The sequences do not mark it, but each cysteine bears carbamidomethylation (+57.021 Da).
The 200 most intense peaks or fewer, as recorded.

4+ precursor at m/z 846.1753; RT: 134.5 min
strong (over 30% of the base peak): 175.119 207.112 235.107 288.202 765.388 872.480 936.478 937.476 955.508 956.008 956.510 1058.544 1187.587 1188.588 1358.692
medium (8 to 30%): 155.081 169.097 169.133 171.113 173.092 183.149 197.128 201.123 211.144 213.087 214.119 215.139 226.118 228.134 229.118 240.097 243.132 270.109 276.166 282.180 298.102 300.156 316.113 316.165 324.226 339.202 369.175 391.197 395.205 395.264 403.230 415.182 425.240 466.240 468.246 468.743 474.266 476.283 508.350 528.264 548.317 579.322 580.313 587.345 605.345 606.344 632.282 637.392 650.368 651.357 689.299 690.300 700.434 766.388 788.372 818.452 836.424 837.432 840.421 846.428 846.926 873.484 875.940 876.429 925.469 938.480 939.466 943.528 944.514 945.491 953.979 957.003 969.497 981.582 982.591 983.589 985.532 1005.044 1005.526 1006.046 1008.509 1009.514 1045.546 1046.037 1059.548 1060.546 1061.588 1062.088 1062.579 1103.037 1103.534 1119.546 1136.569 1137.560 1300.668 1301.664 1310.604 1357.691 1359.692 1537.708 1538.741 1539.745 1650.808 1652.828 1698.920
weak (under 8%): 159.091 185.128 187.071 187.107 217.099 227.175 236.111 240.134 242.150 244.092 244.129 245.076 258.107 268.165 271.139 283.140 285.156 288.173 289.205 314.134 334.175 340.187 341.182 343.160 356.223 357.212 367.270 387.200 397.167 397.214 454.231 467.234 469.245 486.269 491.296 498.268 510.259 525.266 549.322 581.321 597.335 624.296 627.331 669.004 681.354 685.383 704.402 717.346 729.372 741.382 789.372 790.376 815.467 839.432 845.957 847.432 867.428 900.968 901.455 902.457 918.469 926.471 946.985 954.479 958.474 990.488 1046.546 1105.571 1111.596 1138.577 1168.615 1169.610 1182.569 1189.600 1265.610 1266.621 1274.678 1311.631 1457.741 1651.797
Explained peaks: y1 +R (175.119), y3 +GY (395.205), y4 +A (466.240), y5 +L (579.322), y6 +A (650.368), y7 +D (765.388), y8 +A (836.424), y10 +AT (1008.509), y11 +Q (1136.569), y12 +E (1265.610), b2 +AP (169.097), b3 +L (282.180), b4 +L (395.264), b5 +I (508.350), b6 +E (637.392), b14++ (741.382), b17++ +GPD (875.940), b18++ +V (925.469), b19++ +G (953.979), b23++ (1187.587), y10-H2O (990.488), y11-NH3 (1119.546), y12-H2O++ (624.296), y14-H2O (1457.741), y14-H2O++ (729.372), b17-NH3++ (867.428), a4 (367.270), int. ATA-H2O (226.118), int. LAG (242.150), int. ATA (244.129), int. ADA (258.107), int. GPL (268.165), int. GPD (270.109), int. DAL (300.156), int. PLL (324.226), int. PLE (340.187), int. LKD (357.212), int. GPDV (369.175), int. PLEQ (468.246), int. PLEQ 13C (469.245), y7 13C (766.388), y8 13C (837.432), b19++ 13C (954.479), y10 13C (1009.514), y12 13C (1266.621)
ID: APLLIELKDQDGGMGPDVGPLEQATADALAGYR
ID confidence: fairly confident, 90%
Molecular formula: C147H237N39O50S
Calculated monoisotopic mass: 3380.6922 Da
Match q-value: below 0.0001
Protein match: Glycerophosphoryl diester phosphodiesterase, putative (SPO3731, Q5LM33)
Measured neutral mass: 3380.672 Da
Order not fixed by the main ion series: A1-P2, L7-M14, G15-D17, P20-L21, A24-T25, G31-Y32

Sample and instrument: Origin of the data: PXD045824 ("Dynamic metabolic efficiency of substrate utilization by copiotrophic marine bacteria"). Organisms in this study: Alteromonas macleodii and Ruegeria pomeroyi DSS-3. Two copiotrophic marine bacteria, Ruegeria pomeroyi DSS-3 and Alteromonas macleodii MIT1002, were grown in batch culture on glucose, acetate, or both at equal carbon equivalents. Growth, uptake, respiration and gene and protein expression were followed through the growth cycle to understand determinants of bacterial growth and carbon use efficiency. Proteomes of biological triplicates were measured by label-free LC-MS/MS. Conditions of this sample: strain: DSS-3; material: cells; medium: glucose + acetate. Digested with trypsin. For these measurements the instrument was Orbitrap Fusion.